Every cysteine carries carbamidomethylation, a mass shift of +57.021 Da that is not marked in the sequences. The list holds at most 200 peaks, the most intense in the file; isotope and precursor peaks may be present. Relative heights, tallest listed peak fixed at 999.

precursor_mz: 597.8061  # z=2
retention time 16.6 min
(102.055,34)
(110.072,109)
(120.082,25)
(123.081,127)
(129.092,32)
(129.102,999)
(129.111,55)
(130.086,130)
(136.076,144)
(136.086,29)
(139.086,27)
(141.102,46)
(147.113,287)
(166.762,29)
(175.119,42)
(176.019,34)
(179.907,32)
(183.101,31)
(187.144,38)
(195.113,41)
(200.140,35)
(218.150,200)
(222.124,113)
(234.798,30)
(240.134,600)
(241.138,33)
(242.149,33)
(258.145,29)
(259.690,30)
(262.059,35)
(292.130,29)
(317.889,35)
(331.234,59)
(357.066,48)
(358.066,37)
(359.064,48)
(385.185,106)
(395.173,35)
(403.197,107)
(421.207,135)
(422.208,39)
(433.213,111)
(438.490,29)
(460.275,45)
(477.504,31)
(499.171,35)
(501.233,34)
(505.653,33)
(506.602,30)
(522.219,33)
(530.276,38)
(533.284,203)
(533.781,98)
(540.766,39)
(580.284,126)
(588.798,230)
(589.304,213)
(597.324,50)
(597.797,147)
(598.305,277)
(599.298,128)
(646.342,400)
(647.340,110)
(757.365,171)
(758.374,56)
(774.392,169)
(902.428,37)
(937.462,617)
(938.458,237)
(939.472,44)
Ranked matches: {"EKYQGEELAK": 0.99}
Elemental formula: C52H83N13O19
Calculated mass: 1193.5928 Da
Mass error: +4.0 ppm
Cleavages seen: 8 of 9
From protein: Mitogen-activated protein kinase kinase kinase 15 (MAP3K15, Q6ZN16)
Protein positions: 256-265
Observed mass: 1193.598 Da
Peaks accounted for: 129.102 y1-H2O, 937.462 y8, 240.134 b2-H2O, 646.342 y6, 147.113 y1, 938.458 y8 13C, 588.798 parent-H2O 2+, 589.304 parent-H2O 2+ 13C, 533.284 y9 2+, 218.150 y2, 757.365 y7-NH3, 774.392 y7, 136.076 Imm-Y, 421.207 b3, 130.086 y1-NH3, 647.340 y6 13C, 403.197 b3-H2O, 533.781 y9 2+ 13C, 331.234 y3, 758.374 y7-NH3 13C, 460.275 y4, 422.208 b3 13C, 200.140 y2-H2O, 102.055 a1, 241.138 b2-H2O 13C, 292.130 internal YQ, 258.145 b2

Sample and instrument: The biological source of the sample is Homo sapiens. The sample: tag: HA. The digestion used trypsin. These are HCD spectra.